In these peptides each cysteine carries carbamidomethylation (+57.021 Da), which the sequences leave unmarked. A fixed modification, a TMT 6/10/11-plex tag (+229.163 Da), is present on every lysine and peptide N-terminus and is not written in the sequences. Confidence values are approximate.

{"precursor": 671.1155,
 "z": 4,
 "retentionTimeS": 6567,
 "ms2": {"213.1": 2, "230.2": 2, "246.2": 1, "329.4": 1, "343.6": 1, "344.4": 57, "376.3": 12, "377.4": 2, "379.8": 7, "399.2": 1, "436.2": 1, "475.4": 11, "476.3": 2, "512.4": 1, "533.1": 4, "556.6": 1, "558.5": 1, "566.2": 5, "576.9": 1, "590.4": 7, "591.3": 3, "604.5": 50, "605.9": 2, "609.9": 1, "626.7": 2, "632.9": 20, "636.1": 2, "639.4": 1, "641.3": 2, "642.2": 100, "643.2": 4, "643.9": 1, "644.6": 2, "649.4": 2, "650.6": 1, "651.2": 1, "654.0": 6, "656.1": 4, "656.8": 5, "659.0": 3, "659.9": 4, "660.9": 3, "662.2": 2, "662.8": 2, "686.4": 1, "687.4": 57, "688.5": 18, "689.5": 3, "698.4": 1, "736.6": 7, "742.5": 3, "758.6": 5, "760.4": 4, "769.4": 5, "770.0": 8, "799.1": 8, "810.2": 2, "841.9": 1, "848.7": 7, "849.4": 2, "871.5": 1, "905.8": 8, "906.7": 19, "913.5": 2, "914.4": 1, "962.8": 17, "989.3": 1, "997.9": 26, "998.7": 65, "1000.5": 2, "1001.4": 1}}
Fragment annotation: 376.3 y1 +K; 475.4 y2 +V; 590.4 y3 +D; 758.6 y5 +AP; 379.8 y5²⁺; 742.5 b10²⁺; 799.1 b11²⁺ +L; 848.7 b12²⁺ +V; 604.5 b13³⁺ +D; 962.8 b14²⁺ +I; 642.2 b14³⁺; 344.4 y4²⁺ or b4²⁺; 687.4 y4 or b4; 997.9 y15²⁺ or b15²⁺; 377.4 y1 M+1; 476.3 y2 M+1
Peptide matches:
* DQTLMIHHDYLVDIAPDVK 99%
Calculated mass: 2680.4300 Da
Precursor error: +1.1 ppm
Protein match: Glycerophosphodiesterase GDE1 (PAPYR_4997, A0ABQ8UIZ0)
Position in protein: 386-404
Species: Paratrimastix pyriformis
Observed mass: 2680.433 Da
Residues the ladder does not order: D1-Y10, A15-P16

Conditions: The sample derives from Paratrimastix pyriformis. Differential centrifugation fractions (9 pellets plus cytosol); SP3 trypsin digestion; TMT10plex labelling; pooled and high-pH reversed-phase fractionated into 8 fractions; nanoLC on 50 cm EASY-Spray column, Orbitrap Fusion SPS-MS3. Sample details: material: cells; tmt channels: differential centrifugation subcellular fractions (LOPIT). The protease here was trypsin. Instrument used: Orbitrap Fusion. Fragmentation used: CID. Expect fragment mass errors of up to 0.5 m/z.